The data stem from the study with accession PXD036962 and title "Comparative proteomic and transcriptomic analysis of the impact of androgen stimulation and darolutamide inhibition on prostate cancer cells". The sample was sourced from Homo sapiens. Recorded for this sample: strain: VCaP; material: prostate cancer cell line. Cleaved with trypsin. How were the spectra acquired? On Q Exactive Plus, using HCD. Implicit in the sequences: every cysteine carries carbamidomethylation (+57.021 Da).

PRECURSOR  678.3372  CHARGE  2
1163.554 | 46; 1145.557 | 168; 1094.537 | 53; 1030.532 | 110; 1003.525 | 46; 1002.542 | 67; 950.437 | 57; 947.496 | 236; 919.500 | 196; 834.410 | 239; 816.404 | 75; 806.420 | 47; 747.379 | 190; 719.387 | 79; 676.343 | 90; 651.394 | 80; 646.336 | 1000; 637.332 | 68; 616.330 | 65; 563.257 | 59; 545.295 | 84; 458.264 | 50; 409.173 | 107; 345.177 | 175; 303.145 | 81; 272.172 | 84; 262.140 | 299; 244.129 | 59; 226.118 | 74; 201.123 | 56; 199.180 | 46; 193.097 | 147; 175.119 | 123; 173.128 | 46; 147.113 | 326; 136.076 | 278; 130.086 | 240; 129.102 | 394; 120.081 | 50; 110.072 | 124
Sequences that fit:
1. YRENIASLM(+15.99)DK 0.99
Modified residues: oxidation on M9
Chemical formula: C57H94N16O20S
Calculated mass: 1354.6551 Da
Precursor error: +3.5 ppm
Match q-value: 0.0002
Organism: Homo sapiens
Ion assignments:
1163.554 | 46 <none>; 1145.557 | 168 <b10-CH4SO>; 1094.537 | 53 <b9>; 1030.532 | 110 <b9-CH4SO>; 1003.525 | 46 <none>; 1002.542 | 67 <none>; 950.437 | 57 <none>; 947.496 | 236 <b8>; 919.500 | 196 <a8>; 834.410 | 239 <b7>; 816.404 | 75 <b7-H2O>; 806.420 | 47 <a7>; 747.379 | 190 <b6>; 719.387 | 79 <a6>; 676.343 | 90 <b5>; 651.394 | 80 <none>; 646.336 | 1000 <prec-CH4SO++>; 637.332 | 68 <none>; 616.330 | 65 <y6-CH4SO>; 563.257 | 59 <b4>; 545.295 | 84 <y5-CH4SO>; 458.264 | 50 <y4-CH4SO>; 409.173 | 107 <y3>; 345.177 | 175 <y3-CH4SO>; 303.145 | 81 <b2-NH3>; 272.172 | 84 <none>; 262.140 | 299 <y2>; 244.129 | 59 <y2-H2O>; 226.118 | 74 <none>; 201.123 | 56 <int. SL>; 199.180 | 46 <none>; 193.097 | 147 <none>; 175.119 | 123 <none>; 173.128 | 46 <int. SL-CO>; 147.113 | 326 <y1>; 136.076 | 278 <immonium Y>; 130.086 | 240 <y1-NH3>; 129.102 | 394 <y1-H2O>; 120.081 | 50 <none>; 110.072 | 124 <none>